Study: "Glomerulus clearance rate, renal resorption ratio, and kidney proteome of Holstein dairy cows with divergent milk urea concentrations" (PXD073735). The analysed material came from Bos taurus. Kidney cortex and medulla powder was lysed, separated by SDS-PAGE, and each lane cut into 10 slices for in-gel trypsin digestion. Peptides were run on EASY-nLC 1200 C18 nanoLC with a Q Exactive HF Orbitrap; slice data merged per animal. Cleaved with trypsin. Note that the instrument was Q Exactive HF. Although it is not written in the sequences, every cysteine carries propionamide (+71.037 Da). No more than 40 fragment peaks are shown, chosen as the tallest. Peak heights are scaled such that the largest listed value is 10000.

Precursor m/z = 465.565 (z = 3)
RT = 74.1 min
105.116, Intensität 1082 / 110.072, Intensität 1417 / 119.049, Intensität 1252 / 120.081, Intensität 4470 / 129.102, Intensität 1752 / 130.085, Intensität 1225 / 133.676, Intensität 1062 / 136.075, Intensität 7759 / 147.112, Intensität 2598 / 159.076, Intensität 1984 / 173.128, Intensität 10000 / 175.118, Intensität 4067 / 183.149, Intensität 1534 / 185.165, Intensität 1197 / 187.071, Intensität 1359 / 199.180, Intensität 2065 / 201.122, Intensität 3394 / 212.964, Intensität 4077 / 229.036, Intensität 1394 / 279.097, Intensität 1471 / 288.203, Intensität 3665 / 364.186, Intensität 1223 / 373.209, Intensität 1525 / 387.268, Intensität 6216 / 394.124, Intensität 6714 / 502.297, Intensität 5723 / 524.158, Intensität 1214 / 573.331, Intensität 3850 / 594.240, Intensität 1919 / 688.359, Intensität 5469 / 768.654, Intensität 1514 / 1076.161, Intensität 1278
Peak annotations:
| m/z | ion |
|---|---|
| 175.12 | y1 +R |
| 288.20 | y2 +L |
| 387.27 | y3 +V |
| 502.30 | y4 +D |
| 573.33 | y5 +A |
| 688.36 | y6 +D |
| 201.12 | b2 +SI |
| 364.19 | b3 +Y |
| 594.24 | b5 +DD |
| 173.13 | a2 |
| 159.08 | DA-CO internal |
| 187.07 | DA internal |
| 279.10 | YD internal |
| 394.12 | YDD internal |
| 136.08 | imm Y |
Candidate: SIYDDIDADVLR (prob. 99%)
Modified residues: none; Molecular formula: C60H95N15O23; Share of listed intensity explained: 68%; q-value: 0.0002; Protein: ATP synthase F(1) complex subunit gamma, mitochondrial (ATP5F1C, P05631); Species: Bos taurus; Cleavage: one end was not made by the enzyme; Order not shown by the fragments: S1-I2